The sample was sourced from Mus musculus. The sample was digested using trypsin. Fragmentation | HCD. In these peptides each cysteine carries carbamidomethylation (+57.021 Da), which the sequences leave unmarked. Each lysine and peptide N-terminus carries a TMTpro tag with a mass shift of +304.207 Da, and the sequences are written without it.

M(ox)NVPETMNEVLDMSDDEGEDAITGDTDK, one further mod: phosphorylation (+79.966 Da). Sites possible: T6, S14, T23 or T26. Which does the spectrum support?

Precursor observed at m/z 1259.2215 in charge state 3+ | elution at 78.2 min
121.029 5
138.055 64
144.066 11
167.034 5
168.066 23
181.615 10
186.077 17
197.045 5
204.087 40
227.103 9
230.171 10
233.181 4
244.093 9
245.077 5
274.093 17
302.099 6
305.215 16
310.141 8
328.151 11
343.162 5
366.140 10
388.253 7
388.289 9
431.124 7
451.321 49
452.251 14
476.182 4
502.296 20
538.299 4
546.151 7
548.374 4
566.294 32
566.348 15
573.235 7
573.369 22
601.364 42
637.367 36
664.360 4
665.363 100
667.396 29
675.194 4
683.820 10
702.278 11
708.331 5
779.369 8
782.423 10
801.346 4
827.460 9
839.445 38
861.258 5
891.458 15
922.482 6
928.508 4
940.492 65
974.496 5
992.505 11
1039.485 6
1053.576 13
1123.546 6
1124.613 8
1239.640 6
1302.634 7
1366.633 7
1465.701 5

Localized to S14: M(ox)NVPETMNEVLDMS(ph)DDEGEDAITGDTDK. What is seen for b6 at 992.505, b7 at 1123.546 and b9 at 1366.633 fits S14 and does not fit T6. y6 at 940.492, y7 at 1053.576 and y8 at 1124.613 can be matched with the modification on S14, but not with it on T23. Looking at y3 at 667.396, y5 at 839.445 and y6 at 940.492, the match is with S14, not with T26.

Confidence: very high
Peak identities:
  451.321 y1
  566.348 y2
  667.396 y3
  782.423 y4
  839.445 y5
  940.492 y6
  1053.576 y7
  1124.613 y8
  1239.640 y9
  452.251 b1
  566.294 b2
  665.363 b3
  891.458 b5
  992.505 b6
  1123.546 b7
  1366.633 b9
  1465.701 b10
  922.482 y6-H2O
  502.296 b2-CH4SO
  601.364 b3-CH4SO
  827.460 b5-CH4SO
  928.508 b6-CH4SO
  974.496 b6-H2O
  1302.634 b9-CH4SO
  538.299 a2
  637.367 a3
  227.103 PE internal
  244.093 NE internal
  245.077 DE internal
  302.099 DEG internal
  310.141 PET-H2O internal
  328.151 PET internal
  343.162 NEV internal
  476.182 ETMN internal
  573.235 PETMN internal
  702.278 PETMNE internal
  305.215 whole tag